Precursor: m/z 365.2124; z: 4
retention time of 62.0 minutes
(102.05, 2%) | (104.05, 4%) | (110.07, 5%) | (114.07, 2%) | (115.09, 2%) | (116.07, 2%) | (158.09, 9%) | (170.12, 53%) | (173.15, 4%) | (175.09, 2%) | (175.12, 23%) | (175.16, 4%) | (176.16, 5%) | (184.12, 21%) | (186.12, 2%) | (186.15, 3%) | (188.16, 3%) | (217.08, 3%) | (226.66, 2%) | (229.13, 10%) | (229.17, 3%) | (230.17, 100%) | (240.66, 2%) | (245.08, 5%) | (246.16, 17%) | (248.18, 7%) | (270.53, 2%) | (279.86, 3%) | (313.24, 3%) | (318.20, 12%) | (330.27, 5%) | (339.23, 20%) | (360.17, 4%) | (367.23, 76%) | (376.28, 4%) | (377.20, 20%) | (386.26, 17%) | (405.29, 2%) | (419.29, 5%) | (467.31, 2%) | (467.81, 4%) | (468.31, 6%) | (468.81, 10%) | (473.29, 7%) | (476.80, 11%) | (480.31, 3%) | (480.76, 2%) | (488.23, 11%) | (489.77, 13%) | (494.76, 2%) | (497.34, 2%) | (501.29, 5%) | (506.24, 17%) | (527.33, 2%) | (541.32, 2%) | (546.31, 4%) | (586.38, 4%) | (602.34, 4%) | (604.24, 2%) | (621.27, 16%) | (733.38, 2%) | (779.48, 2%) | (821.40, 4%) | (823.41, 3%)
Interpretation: [TMT6plex]-HLK[TMT6plex]DEMAR
Estimated probability: 0.99
Other contenders: nothing close
Elemental formula: C57[13C]8H110N16[15N]2O17S
Calculated monoisotopic mass: 1456.8226 Da
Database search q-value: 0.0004
What each peak is: 175.12 -> y1 | 246.16 -> y2 | 377.20 -> y3 | 506.24 -> y4 | 621.27 -> y5 | 489.77 -> y6^2 | 546.31 -> y7^2 | 367.23 -> b1 | 184.12 -> b1^2 | 480.31 -> b2 | 240.66 -> b2^2 | 419.29 -> b3^2 | 279.86 -> b3^3 | 476.80 -> b4^2 | 318.20 -> b4^3 | 541.32 -> b5^2 | 158.09 -> y1-NH3 | 229.13 -> y2-NH3 | 360.17 -> y3-NH3 | 488.23 -> y4-H2O | 604.24 -> y5-NH3 | 480.76 -> y6-H2O^2 | 339.23 -> a1 | 217.08 -> internal DE-CO | 245.08 -> internal DE | 473.29 -> internal K[TMT6plex]D | 586.38 -> internal LK[TMT6plex]D | 602.34 -> internal K[TMT6plex]DE | 733.38 -> internal K[TMT6plex]DEM | 102.05 -> E immonium | 104.05 -> M immonium | 110.07 -> H immonium | 230.17 -> whole tag

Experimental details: Species sampled: Mus musculus. Experimental condition: strain: C57BL/6 background; material: tibialis anterior muscle; health: mixed: healthy and Duchenne muscular dystrophy models; time: 16 weeks of age; multiplexed genotypes: wild type, mdx, mdx52 (3 mice each). The proteins had been digested by trypsin. Instrument: Q Exactive (fragmentation by HCD).